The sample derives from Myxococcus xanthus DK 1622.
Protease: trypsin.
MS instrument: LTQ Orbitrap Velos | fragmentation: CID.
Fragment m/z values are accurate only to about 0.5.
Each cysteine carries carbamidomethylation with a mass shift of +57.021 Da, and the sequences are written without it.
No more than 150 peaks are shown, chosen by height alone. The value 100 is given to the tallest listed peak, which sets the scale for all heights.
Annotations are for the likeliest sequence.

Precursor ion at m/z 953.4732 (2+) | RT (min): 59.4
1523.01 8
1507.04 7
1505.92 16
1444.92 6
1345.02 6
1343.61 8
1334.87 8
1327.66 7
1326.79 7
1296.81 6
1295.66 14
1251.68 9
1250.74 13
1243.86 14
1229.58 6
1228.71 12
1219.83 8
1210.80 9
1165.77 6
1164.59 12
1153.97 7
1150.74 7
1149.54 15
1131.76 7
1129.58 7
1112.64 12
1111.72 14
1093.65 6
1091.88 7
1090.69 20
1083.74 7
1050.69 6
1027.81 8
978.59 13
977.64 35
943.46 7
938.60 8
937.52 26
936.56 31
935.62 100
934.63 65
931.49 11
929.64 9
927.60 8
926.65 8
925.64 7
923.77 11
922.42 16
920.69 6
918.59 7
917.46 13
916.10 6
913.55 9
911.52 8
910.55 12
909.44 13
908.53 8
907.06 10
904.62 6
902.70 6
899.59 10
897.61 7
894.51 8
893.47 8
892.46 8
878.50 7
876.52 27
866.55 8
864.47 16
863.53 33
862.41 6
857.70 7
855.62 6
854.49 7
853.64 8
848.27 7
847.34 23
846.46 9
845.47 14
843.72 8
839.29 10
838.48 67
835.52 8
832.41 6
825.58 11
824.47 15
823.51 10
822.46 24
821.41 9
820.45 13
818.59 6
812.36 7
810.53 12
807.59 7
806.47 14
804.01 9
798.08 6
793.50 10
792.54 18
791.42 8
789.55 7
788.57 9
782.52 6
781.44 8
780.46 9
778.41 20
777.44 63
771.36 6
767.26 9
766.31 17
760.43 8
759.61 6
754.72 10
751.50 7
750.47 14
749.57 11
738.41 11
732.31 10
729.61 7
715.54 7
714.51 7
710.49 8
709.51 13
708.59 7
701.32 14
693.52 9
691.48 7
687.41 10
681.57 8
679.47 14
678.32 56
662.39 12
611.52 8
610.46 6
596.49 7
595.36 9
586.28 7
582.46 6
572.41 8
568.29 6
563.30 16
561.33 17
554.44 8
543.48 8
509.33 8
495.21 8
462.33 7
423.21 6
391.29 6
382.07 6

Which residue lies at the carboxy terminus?
K = lysine.

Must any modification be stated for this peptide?
No, nothing to report.

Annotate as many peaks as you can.
462.33 is y4, 563.30 is y5, 678.32 is y6, 777.44 is y7, 876.52 is y8, 977.64 is y9, 1090.69 is y10, 1219.83 is y11, 1505.92 is y14, 804.01 is y15^2, 572.41 is b6, 687.41 is b7, 929.64 is b9, 1129.58 is b11, 1228.71 is b12, 1444.92 is b14, 760.43 is y7-NH3, 838.48 is y16-H2O^2, 554.44 is b6-H2O, 1111.72 is b11-H2O, 1210.80 is b12-H2O, 1326.79 is b13-NH3, 679.47 is y6 iso1, 778.41 is y7 iso1, 978.59 is y9 iso1, 1091.88 is y10 iso1, 1229.58 is b12 iso1, 1507.04 is y14 iso1

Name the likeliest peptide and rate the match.
VLSTGNDELTVVDTSNNK (prob. 0.99)